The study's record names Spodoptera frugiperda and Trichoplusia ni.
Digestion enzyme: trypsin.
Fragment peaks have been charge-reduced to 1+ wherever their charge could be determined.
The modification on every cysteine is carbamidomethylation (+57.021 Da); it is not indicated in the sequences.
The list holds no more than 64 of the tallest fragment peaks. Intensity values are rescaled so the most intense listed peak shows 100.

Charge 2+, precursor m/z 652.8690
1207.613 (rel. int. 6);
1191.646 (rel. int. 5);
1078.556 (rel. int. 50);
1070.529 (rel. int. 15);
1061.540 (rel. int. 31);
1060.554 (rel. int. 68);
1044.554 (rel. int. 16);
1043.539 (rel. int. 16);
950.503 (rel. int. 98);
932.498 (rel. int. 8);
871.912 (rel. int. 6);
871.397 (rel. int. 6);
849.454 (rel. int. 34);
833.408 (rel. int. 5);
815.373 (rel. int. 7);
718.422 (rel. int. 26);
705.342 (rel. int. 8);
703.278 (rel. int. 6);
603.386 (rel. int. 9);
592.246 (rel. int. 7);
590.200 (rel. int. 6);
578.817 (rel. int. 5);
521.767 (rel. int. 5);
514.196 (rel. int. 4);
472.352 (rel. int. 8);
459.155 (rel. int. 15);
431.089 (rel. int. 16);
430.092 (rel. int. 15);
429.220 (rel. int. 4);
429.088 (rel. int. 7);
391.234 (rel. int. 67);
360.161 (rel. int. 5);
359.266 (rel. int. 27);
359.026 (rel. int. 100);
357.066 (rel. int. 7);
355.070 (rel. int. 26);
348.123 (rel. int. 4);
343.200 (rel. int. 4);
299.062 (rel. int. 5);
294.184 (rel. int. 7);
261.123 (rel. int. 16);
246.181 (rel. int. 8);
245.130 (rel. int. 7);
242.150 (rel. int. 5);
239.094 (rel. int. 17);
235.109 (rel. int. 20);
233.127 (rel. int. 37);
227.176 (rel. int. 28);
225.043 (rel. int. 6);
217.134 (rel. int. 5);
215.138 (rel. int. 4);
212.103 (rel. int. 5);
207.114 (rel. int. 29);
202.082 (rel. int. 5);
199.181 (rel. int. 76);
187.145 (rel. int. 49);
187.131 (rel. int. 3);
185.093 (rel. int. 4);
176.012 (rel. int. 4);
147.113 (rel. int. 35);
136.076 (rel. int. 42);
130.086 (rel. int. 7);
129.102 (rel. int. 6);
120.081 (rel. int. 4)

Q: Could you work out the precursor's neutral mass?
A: 1303.723 Da, calculated as (m/z − 1.00728) × 2.

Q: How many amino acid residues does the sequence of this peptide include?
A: Residues: 11.

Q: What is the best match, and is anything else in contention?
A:
1. LLQTMDMILVK, 99%

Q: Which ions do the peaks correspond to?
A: 147.113 [y1], 246.181 [y2], 359.266 [y3], 472.352 [y4], 603.386 [y5], 718.422 [y6], 849.454 [y7], 950.503 [y8], 1078.556 [y9], 1191.646 [y10], 227.176 [b2], 129.102 [y1-H2O], 130.086 [y1-NH3], 932.498 [y8-H2O], 1060.554 [y9-H2O], 1061.540 [y9-NH3], 815.373 [b7-H2O], 199.181 [a2], 242.150 [internal LQ], 245.130 [internal MI], 343.200 [internal LQT], 348.123 [internal TMD], 360.161 [internal DMI]

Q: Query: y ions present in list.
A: y1, y2, y3, y4, y5, y6, y7, y8, y9 and y10.